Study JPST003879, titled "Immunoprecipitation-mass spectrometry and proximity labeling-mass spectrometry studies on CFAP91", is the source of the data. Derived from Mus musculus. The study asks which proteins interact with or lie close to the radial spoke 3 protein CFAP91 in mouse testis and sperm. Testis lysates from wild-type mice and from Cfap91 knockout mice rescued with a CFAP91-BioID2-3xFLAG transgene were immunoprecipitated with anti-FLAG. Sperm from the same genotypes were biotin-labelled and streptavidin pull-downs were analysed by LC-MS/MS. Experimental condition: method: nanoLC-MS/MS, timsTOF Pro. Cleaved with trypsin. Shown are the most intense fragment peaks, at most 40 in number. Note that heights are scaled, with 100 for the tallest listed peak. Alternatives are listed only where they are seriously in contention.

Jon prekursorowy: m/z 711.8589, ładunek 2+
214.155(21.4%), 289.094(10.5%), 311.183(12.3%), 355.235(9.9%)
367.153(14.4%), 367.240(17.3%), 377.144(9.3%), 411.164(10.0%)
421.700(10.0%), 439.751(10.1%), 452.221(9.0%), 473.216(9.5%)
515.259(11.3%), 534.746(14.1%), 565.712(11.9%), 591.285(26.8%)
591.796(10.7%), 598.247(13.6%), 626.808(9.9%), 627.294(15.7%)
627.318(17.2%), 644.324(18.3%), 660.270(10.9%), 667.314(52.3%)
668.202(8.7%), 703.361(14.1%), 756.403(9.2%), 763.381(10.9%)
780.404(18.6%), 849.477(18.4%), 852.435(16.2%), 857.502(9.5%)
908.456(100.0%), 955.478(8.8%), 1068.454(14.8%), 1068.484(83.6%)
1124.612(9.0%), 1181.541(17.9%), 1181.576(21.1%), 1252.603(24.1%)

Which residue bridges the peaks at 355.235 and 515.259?
A difference of 160.024 is observed; it matches cysteine (C) with carbamidomethylation, residue mass 160.031.

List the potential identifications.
{"[Carbamidomethyl]-IAIC[Carbamidomethyl]GAISQYNR": "85%"}

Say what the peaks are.
452.221 (y3) | 667.314 (y5) | 780.404 (y6) | 908.456 (y8) | 1068.484 (y9) | 534.746 (y9 2+) | 1181.576 (y10) | 591.285 (y10 2+) | 1252.603 (y11) | 626.808 (y11 2+) | 355.235 (b3) | 515.259 (b4) | 756.403 (b7) | 763.381 (y6-NH3) | 214.155 (a2) | 289.094 (int C[Carbamidomethyl]GA)